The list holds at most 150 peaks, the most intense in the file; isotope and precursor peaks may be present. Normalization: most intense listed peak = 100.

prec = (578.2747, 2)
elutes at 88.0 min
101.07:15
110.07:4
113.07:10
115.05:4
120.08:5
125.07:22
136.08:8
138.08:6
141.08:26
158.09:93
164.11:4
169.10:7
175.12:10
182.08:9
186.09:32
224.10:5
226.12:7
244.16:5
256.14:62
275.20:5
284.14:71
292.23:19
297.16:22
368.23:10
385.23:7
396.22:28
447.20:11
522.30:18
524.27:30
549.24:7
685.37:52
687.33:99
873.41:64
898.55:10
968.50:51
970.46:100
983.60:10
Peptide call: NAPWYFMAR, 99%
PTMs: none | Formula: C55H74N14O12S | Precursor error: +1.5 ppm | Explained intensity: 63% | Bond coverage: 5 of 8 | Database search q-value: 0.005 | Measured neutral mass: 1154.535 Da
Matched peaks:
| m/z | ion |
|---|---|
| 120.08 | F immonium |
| 136.08 | Y immonium |
| 158.09 | a2 |
| 169.10 | int AP |
| 175.12 | y1 |
| 186.09 | b2 |
| 256.14 | int PW-CO |
| 284.14 | int PW |
| 447.20 | int PWY |
| 524.27 | y4 |
| 687.33 | y5 |
| 873.41 | y6 |
| 970.46 | y7 |

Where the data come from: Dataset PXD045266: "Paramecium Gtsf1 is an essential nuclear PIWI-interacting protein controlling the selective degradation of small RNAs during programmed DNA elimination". The biological source of the sample is Paramecium triaurelia. Recorded for this sample: strain: 51; material: whole cells; time: about 1.5 h before onset of autogamy; extract: anti-FLAG immunoprecipitation. Protein digestion was performed with trypsin. Instrument = LTQ Orbitrap Elite.